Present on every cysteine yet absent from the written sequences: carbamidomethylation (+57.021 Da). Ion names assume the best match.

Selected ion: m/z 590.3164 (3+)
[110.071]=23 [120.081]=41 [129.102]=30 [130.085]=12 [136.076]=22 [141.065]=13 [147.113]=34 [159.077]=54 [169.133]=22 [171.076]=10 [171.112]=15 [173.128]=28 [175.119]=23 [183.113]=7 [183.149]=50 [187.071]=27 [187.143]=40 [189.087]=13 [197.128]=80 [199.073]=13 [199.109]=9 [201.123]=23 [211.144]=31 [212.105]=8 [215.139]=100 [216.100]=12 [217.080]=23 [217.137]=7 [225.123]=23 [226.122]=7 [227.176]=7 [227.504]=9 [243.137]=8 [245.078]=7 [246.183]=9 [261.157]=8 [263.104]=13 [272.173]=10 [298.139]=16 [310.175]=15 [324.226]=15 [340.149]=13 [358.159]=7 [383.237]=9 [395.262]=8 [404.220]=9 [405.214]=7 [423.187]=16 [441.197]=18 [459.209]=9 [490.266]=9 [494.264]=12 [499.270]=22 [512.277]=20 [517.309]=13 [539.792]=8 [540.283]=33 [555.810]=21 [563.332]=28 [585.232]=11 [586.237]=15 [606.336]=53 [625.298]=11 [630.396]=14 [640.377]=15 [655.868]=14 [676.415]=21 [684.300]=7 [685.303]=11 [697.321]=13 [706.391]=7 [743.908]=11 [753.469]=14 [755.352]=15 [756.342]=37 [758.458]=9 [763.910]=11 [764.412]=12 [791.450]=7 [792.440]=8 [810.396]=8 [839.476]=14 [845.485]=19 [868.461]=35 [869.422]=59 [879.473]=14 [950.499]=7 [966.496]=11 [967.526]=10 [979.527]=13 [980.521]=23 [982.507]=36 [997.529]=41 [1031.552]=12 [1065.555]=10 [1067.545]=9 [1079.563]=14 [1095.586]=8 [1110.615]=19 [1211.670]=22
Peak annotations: 110.071 (immonium H) | 129.102 (y1-H2O+) | 130.085 (y1-NH3+) | 147.113 (y1+) | 215.139 (a2+) | 225.123 (b2-H2O+) | 243.137 (b2+) | 246.183 (y2+) | 340.149 (b3-H2O+) | 358.159 (b3+) | 383.237 (y3+) | 441.197 (b4-H2O+) | 459.209 (b4+) | 490.266 (y8-H2O++) | 494.264 (y4-H2O+) | 499.270 (y8++) | 512.277 (y4+) | 555.810 (y9++) | 606.336 (y10++) | 640.377 (y5+) | 655.868 (y11++) | 706.391 (y12++) | 753.469 (y6+) | 763.910 (y13++) | 764.412 (y13++ M+1) | 979.527 (y8-H2O+) | 980.521 (y8-NH3+) | 997.529 (y8+) | 1110.615 (y9+) | 1211.670 (y10+)
Match: ELDTVTLEDIKEHVK
How sure: 99%
Modifications: none
Elemental formula: C77H129N19O28
Explained intensity: 33%
Bond coverage: 12 of 14
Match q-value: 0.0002
Precursor neutral mass: 1767.927 Da

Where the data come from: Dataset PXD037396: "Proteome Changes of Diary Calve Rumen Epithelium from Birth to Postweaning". Species sampled: Bos taurus. The sample: strain: Holstein; material: rumen epithelium. Enzymatic digestion was performed using trypsin. Run on Q Exactive HF, fragmented with HCD.